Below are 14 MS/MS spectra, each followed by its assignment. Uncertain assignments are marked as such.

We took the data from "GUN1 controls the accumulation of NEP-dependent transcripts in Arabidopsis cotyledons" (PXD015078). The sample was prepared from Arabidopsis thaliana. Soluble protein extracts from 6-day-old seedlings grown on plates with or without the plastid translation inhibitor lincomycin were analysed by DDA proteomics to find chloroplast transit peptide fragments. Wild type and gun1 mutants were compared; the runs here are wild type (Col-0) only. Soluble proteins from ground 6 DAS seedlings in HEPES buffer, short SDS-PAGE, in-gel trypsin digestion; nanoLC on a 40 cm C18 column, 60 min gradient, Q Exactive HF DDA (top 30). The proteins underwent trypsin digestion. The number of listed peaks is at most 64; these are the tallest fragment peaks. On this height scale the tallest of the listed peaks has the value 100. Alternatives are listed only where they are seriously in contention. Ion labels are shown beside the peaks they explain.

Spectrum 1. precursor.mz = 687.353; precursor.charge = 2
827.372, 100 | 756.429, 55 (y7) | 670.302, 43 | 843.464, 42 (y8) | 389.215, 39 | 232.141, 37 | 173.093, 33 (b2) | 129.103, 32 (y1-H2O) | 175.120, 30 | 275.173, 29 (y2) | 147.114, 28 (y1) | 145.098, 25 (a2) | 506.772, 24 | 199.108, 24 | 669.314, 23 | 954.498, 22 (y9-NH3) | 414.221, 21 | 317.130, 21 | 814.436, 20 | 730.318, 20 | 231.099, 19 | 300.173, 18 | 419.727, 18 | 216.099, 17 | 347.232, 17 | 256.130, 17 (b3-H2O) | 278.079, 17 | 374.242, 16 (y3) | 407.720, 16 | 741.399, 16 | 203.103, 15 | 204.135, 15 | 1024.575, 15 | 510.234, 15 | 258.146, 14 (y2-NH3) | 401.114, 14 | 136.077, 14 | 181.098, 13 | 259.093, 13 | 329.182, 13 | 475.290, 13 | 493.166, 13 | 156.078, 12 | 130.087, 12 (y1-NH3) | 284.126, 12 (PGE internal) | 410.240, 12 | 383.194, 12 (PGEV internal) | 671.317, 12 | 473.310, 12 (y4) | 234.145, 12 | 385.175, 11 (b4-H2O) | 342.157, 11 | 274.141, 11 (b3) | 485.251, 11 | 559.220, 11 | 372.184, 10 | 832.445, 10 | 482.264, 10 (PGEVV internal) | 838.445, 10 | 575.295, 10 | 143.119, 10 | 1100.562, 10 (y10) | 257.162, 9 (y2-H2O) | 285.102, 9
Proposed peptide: TATEQSPGEVVQK [99%]
Modifications: none
Elemental formula: C57H96N16O23
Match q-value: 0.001
Cleavage: one end was not made by the enzyme

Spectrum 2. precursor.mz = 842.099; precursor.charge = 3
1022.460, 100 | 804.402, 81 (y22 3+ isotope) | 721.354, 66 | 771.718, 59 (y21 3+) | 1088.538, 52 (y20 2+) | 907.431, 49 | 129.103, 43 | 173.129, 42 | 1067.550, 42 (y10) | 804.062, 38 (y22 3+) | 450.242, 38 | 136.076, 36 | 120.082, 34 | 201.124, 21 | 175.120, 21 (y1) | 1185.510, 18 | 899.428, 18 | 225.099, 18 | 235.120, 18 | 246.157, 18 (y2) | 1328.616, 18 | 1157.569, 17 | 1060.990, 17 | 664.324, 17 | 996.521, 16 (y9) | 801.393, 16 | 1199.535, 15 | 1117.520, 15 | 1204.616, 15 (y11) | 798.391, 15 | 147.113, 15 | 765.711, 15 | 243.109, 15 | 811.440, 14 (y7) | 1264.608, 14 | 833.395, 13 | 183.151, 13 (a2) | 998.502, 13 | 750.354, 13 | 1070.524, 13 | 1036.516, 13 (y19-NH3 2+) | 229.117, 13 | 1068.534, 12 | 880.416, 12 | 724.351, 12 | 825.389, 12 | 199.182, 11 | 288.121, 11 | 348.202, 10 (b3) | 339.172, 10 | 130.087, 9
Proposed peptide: IPHSEDAIQVTQHAANHLVSEAR with an M+1 precursor [90%]
Modifications: none
Elemental formula: C107H171N35O36
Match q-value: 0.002

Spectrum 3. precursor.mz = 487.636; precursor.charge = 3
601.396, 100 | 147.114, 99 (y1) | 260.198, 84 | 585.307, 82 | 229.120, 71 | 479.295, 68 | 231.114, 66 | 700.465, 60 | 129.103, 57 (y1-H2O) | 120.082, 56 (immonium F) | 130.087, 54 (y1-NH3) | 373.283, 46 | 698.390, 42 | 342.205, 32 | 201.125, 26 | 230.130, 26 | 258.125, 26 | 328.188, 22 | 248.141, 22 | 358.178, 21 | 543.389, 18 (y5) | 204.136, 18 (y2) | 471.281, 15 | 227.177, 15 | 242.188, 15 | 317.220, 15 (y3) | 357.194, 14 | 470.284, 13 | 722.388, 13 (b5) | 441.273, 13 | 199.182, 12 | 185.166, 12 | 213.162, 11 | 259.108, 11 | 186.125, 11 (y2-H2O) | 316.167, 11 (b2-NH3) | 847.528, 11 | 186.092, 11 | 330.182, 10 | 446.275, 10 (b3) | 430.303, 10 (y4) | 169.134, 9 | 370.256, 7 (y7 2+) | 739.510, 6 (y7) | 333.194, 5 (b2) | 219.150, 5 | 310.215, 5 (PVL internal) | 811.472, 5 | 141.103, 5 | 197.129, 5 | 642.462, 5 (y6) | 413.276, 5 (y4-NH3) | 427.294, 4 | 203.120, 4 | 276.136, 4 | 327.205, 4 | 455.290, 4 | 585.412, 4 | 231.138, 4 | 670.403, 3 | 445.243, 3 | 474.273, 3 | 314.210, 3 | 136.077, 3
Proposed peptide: FK(cam)IFEPVLLLGK [40%] or (cam)-FKIFEPVLLLGK [35%]
Too few site-determining ions to place the modification firmly.

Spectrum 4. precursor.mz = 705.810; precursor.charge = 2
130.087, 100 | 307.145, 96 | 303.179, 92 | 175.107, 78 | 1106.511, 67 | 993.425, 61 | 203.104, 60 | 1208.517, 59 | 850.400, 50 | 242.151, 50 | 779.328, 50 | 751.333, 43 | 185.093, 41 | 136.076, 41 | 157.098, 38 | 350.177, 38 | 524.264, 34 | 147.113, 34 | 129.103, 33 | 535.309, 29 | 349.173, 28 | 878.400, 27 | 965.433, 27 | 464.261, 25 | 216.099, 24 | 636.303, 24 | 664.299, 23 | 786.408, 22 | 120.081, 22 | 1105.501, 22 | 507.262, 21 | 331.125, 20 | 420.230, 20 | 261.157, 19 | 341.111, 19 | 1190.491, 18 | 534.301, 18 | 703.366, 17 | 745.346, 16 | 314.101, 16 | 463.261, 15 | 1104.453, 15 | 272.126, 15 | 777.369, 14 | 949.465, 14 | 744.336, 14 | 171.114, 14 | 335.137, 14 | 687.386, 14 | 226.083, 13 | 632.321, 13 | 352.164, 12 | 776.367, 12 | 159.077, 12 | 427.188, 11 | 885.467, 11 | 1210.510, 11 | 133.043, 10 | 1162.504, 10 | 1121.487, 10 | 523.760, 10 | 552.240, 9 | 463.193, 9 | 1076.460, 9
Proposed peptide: no reliable match

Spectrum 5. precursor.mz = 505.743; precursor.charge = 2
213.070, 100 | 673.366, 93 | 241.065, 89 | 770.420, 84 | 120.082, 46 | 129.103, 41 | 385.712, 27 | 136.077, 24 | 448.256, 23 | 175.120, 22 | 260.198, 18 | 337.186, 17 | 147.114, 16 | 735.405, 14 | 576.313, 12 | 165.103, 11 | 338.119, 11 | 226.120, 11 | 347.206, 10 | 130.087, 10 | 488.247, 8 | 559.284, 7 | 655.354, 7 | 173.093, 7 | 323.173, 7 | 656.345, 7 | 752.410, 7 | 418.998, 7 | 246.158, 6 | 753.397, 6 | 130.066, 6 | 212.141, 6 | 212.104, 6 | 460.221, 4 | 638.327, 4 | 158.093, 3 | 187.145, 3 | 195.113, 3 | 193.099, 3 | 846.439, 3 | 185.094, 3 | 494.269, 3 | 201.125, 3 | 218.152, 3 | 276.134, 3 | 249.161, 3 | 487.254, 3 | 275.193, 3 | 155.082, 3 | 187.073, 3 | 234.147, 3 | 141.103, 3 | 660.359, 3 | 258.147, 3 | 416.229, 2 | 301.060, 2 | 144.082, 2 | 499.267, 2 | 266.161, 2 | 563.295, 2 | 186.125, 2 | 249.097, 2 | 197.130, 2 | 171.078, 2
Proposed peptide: no reliable match

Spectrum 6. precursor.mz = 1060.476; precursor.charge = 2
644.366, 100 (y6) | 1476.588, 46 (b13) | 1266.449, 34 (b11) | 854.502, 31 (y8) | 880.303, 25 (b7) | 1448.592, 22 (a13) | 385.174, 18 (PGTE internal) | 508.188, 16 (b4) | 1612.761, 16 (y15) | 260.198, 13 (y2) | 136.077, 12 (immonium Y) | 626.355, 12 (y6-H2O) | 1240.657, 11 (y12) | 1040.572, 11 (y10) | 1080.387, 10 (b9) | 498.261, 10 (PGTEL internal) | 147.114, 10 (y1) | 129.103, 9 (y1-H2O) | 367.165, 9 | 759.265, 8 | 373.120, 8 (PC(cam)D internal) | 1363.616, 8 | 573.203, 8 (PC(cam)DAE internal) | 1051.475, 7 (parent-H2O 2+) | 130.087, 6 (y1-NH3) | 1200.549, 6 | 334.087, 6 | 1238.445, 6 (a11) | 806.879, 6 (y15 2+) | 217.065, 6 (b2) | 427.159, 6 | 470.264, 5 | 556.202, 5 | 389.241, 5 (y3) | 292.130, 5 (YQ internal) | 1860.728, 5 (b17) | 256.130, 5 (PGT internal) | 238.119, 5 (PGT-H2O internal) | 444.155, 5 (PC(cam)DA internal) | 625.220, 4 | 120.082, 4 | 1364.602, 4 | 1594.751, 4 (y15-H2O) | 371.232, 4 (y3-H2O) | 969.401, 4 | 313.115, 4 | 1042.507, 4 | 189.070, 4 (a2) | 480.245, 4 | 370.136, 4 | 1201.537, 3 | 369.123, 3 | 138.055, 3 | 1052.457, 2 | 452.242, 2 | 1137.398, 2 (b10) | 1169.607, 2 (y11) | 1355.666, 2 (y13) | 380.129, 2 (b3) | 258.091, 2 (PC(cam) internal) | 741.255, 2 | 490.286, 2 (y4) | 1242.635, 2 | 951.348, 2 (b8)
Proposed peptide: M(ox)S(-h2o)YQPC(cam)DAEGEPLPGTELK [90%]
Modifications: oxidation on M1, dehydration on S2 and carbamidomethylation on C6
Elemental formula: C90H138N22O33S2
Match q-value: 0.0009

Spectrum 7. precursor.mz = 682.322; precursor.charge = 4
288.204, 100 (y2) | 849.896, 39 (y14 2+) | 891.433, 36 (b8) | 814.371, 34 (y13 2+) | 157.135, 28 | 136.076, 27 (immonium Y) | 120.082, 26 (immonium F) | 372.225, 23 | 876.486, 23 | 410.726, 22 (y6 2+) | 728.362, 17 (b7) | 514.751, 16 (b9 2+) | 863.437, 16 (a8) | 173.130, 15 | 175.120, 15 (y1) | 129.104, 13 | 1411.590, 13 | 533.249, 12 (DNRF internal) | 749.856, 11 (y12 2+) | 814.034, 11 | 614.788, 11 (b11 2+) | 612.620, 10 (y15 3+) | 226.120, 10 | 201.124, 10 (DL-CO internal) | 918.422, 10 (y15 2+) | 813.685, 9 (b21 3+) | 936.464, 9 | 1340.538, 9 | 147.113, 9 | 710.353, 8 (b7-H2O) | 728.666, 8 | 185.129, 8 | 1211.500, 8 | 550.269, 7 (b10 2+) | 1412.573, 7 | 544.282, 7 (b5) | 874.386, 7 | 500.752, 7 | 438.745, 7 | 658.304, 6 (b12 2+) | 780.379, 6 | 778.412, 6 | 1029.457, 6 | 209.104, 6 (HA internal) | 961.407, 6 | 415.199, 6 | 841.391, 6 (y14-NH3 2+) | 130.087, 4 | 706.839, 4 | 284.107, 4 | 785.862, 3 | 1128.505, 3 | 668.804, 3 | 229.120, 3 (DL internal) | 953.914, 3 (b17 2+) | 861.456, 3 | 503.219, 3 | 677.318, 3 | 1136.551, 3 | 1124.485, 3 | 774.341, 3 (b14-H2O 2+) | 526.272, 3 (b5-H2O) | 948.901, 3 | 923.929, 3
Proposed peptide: M(ox)T(-h2o)VLTPSYHAESYSPEDNRFDLR [20%] or M(ox)TVLT(-h2o)PSYHAESYSPEDNRFDLR [15%]
Too few site-determining ions to place the modification firmly.

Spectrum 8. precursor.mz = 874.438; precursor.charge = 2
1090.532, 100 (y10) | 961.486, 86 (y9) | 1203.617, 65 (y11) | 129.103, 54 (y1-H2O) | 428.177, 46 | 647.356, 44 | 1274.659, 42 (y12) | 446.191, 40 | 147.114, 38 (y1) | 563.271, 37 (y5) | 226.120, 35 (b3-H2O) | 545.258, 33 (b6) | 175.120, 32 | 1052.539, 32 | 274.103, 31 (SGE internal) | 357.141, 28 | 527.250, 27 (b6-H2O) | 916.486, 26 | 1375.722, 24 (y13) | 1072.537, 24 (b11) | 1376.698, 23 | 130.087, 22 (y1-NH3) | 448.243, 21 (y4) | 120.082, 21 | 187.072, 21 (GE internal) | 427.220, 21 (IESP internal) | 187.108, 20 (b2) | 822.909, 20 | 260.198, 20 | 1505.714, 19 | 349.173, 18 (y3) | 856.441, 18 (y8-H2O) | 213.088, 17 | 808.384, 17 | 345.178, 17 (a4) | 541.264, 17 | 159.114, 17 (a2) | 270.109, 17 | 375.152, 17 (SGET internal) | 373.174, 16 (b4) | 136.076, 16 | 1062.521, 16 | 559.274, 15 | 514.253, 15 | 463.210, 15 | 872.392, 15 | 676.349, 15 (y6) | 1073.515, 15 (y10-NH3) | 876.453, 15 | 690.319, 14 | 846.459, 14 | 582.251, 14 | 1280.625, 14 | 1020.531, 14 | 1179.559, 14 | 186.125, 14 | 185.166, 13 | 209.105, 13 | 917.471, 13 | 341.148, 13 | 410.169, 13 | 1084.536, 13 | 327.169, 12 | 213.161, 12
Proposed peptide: VSGETAIESPTIDVSS(fo)K [45%] or VSGETAIESPTIDVS(fo)SK [45%]
Too few site-determining ions to place the modification firmly.

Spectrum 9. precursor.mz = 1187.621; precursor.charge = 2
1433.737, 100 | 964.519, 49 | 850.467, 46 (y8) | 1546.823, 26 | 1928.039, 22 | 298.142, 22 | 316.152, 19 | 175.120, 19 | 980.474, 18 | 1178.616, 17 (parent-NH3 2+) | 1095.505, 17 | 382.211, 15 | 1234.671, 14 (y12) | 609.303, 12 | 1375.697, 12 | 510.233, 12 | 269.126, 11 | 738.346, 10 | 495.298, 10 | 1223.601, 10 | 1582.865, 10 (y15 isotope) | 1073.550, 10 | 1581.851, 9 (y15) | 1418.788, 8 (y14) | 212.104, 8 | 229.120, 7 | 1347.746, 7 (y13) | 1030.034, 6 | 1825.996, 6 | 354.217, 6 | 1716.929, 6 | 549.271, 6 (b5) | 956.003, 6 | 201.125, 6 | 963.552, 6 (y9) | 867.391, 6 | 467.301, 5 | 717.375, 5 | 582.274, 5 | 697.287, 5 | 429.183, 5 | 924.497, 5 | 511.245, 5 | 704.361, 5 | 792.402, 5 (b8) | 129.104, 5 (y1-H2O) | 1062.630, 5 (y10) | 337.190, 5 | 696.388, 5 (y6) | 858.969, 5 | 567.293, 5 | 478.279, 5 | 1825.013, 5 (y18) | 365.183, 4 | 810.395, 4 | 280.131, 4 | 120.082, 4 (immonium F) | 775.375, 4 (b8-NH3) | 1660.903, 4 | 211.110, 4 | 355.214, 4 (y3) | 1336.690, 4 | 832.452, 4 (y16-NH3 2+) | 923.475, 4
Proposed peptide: FSTNVSGVYAIGDVIPGPMLAHK with an M+1 precursor [90%]
Modifications: none
Elemental formula: C108H169N27O31S
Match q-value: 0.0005

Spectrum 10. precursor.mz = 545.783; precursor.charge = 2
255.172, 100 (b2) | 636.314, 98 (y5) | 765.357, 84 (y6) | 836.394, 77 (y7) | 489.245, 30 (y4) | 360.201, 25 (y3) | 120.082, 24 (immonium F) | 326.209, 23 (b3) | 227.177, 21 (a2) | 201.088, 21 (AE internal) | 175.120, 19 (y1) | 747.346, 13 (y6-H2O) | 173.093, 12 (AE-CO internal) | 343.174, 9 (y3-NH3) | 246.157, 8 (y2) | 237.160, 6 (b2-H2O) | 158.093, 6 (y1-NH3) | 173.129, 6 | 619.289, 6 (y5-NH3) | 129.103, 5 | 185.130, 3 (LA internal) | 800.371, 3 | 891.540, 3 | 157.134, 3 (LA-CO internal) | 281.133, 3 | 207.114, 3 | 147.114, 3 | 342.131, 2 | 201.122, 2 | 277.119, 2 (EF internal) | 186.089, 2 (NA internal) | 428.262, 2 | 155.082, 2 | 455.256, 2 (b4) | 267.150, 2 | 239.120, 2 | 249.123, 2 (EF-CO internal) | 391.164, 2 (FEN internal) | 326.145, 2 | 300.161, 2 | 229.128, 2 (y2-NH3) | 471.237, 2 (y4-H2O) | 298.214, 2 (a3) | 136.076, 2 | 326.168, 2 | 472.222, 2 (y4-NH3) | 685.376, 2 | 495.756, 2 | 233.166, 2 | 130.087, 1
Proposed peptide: (fo)-LLAEFENAR [90%]
Modifications: formylation on the N-terminus
Elemental formula: C48H75N13O16
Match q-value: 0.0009

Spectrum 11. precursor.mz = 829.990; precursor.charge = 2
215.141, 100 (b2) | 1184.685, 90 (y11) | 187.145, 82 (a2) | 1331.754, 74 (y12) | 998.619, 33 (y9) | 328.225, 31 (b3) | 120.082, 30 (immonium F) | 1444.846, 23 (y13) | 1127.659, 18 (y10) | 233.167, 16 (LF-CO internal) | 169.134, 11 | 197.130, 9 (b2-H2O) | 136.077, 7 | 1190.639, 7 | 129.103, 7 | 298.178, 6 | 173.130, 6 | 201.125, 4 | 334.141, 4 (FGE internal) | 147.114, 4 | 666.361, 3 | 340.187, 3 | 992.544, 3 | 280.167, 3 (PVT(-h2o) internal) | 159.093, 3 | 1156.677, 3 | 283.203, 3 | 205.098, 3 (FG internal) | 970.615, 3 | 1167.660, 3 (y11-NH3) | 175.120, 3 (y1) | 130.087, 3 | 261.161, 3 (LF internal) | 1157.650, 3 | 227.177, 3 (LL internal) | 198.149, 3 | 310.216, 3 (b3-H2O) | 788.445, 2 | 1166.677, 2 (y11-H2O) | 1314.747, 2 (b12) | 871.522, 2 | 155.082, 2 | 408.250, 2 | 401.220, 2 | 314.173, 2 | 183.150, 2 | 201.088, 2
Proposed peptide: TLLFGEKPVT(-h2o)VFGIR [60%]

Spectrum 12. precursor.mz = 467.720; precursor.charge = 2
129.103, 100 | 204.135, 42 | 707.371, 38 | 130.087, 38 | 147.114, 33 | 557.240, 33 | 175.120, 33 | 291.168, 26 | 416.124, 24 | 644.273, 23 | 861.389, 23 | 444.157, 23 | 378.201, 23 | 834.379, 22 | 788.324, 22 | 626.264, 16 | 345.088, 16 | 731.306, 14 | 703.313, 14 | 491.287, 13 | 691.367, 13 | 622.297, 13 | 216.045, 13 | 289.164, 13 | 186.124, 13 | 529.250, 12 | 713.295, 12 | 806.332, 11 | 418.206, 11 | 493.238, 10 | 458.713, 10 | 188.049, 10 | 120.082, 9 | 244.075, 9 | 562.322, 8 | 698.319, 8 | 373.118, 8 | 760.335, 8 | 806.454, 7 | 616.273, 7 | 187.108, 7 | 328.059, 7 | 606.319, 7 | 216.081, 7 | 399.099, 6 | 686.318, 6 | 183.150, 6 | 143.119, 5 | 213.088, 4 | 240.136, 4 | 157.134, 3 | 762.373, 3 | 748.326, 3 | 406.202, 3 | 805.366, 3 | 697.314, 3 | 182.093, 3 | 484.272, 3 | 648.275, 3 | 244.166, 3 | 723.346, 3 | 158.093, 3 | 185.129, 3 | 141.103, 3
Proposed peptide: none found

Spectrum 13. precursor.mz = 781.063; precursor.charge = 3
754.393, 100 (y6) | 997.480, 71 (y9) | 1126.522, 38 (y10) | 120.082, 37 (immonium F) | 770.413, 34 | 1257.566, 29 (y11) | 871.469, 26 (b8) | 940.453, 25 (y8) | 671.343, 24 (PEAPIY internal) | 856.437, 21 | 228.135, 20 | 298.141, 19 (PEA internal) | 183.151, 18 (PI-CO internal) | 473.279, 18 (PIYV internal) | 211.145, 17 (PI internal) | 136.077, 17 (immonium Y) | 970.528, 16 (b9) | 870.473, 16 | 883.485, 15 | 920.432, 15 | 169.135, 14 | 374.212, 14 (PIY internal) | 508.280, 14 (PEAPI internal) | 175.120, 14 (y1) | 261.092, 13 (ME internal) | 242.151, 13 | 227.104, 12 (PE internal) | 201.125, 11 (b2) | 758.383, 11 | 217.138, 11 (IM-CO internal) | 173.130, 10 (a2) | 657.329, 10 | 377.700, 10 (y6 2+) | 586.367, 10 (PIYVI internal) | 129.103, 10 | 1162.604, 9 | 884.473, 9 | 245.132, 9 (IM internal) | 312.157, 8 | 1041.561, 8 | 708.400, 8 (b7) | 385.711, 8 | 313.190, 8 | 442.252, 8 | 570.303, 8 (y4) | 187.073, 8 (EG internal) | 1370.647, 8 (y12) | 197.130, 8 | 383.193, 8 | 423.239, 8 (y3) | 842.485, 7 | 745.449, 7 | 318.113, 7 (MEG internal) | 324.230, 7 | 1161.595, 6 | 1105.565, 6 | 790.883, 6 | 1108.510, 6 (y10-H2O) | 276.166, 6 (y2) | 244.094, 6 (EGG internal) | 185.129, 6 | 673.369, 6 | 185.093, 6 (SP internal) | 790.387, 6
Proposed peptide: LSPEAPIYVIMEGGEPSFFTR with an M+1 precursor [99%]
Modifications: none
Elemental formula: C108H162N24O32S
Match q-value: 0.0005

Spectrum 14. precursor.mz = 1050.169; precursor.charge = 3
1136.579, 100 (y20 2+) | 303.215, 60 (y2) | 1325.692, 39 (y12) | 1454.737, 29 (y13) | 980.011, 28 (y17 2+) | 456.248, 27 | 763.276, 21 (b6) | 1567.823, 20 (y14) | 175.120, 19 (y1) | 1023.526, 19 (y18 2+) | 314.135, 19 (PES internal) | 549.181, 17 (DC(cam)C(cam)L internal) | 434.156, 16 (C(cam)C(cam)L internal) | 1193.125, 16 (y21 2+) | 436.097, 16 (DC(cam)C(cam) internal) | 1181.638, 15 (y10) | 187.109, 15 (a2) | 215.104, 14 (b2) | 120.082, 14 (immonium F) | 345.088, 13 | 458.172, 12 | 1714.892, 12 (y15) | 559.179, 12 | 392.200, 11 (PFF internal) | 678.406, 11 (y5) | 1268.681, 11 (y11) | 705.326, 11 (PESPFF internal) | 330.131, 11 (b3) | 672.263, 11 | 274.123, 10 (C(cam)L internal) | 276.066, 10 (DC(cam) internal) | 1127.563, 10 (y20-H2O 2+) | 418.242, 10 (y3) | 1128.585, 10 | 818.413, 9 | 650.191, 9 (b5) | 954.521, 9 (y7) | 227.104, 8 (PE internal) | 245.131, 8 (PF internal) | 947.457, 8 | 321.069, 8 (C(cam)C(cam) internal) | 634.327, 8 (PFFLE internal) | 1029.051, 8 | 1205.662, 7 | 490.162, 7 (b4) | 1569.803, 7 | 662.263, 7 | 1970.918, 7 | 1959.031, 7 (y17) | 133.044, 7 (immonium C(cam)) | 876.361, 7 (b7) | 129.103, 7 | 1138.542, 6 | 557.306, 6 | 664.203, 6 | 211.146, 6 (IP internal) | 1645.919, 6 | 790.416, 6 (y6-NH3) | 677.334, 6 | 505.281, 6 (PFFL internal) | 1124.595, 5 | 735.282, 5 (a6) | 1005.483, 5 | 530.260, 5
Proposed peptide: DVDC(cam)C(cam)LIPESPFFLEGSGGLFEFIDKR with an M+1 precursor [99%]
Modifications: carbamidomethylation on C4 and carbamidomethylation on C5
Elemental formula: C142H211N33O44S2
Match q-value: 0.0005